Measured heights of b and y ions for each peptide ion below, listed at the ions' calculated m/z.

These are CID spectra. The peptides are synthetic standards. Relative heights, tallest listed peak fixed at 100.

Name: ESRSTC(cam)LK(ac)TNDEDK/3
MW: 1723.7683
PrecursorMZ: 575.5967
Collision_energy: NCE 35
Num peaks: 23
262.140 6 y2
281.135 2 b5++
361.150 11 b6++
373.183 2 b3
391.182 3 y3
417.692 6 b7++
446.206 19 y7++
460.215 2 b4
502.748 50 y8++
506.209 6 y4
553.269 11 b9++
561.263 2 b5
582.764 2 y9++
610.290 2 b10++
620.252 26 y5
667.804 3 b11++
721.300 100 y6
732.325 4 b12++
754.854 2 y12++
789.839 8 b13++
834.377 11 b7
891.405 25 y7
1004.490 8 y8

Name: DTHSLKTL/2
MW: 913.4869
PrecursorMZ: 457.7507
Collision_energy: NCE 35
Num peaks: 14
233.150 27 y2
341.680 12 b6++
349.713 100 y6++
354.141 12 b3
361.245 17 y3
392.203 62 b7++
400.237 48 y7++
441.173 17 b4
474.329 8 y4
554.257 21 b5
561.361 31 y5
682.352 42 b6
698.420 10 y6
783.400 6 b7

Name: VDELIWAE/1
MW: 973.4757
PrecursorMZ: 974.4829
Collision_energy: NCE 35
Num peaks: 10
344.145 1 b3
405.177 4 y3
457.229 10 b4
518.261 6 y4
570.313 38 b5
631.345 2 y5
756.393 85 b6
760.388 2 y6
827.430 100 b7
875.415 2 y7

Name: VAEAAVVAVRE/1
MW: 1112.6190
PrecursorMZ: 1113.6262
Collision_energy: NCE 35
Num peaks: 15
371.193 4 b4
403.230 2 y3
442.230 12 b5
474.267 4 y4
541.298 21 b6
573.336 4 y5
640.366 12 b7
672.404 3 y6
711.404 18 b8
743.441 5 y7
810.472 5 b9
814.478 100 y8
943.521 5 y9
966.573 48 b10
1014.558 2 y10

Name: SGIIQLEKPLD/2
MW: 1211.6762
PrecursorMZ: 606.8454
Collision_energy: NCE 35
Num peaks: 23
247.129 4 y2
258.145 13 b3
344.182 99 y3
357.705 1 y6++
371.229 29 b4
421.735 7 y7++
435.258 1 b8++
472.277 78 y4
478.277 5 y8++
483.785 9 b9++
499.287 49 b5
534.819 1 y9++
540.327 30 b10++
563.329 7 y10++
601.319 2 y5
612.372 15 b6
714.403 97 y6
741.414 66 b7
842.462 100 y7
869.509 83 b8
955.546 7 y8
966.562 6 b9
1079.646 6 b10

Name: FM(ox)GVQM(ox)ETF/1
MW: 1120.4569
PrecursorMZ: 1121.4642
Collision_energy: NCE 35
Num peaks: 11
396.177 2 y3
451.201 8 b4
543.212 11 y4
579.260 34 b5
671.271 44 y5
726.295 24 b6
770.339 3 y6
827.360 43 y7
855.338 68 b7
956.385 100 b8
974.396 5 y8

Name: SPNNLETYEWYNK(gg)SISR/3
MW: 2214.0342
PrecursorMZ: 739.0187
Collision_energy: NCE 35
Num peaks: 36
262.151 22 y2
299.135 2 b3
352.706 8 y5++
375.235 22 y3
409.728 23 y6++
413.178 7 b4
462.267 97 y4
491.259 36 y7++
526.262 25 b5
584.299 76 y8++
648.820 18 y9++
655.305 21 b6
704.405 56 y5
730.352 14 y10++
756.352 7 b7
780.876 49 y11++
818.448 89 y6
845.397 100 y12++
877.394 15 b13++
901.939 80 y13++
919.416 12 b8
920.910 2 b14++
958.961 50 y14++
977.453 3 b15++
981.511 61 y7
1015.982 39 y15++
1020.969 5 b16++
1048.458 38 b9
1064.508 3 y16++
1167.591 28 y8
1234.537 25 b10
1296.633 5 y9
1397.601 6 b11
1459.696 2 y10
1511.644 2 b12
1560.744 2 y11

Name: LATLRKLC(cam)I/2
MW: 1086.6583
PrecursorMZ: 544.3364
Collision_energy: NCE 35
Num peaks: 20
185.128 4 b2
286.176 2 b3
292.133 12 y2
342.232 7 b6++
398.774 3 b7++
399.260 2 b4
401.752 4 y6++
405.217 3 y3
452.276 28 y7++
478.789 28 b8++
487.794 100 y8++
533.312 3 y4
555.361 4 b5
683.456 10 b6
689.413 4 y5
796.540 24 b7
802.497 5 y6
903.544 10 y7
956.571 2 b8
974.582 2 y8

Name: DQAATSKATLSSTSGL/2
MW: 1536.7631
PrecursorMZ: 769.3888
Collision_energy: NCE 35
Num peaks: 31
244.093 4 b2
276.155 6 y3
315.130 8 b3
377.203 5 y4
386.167 5 b4
464.235 21 y5
487.215 6 b5
526.285 2 y11++
537.775 3 b11++
551.267 71 y6
574.247 5 b6
576.809 1 y12++
581.291 3 b12++
631.815 3 b13++
647.846 4 y14++
664.351 28 y7
675.331 8 b14++
702.342 9 b7
703.842 20 b15++
711.875 16 y15++
836.436 11 y9
874.427 32 b9
964.531 7 y10
987.511 100 b10
1051.563 13 y11
1074.543 39 b11
1152.611 13 y12
1161.575 10 b12
1223.648 5 y13
1262.622 10 b13
1294.685 4 y14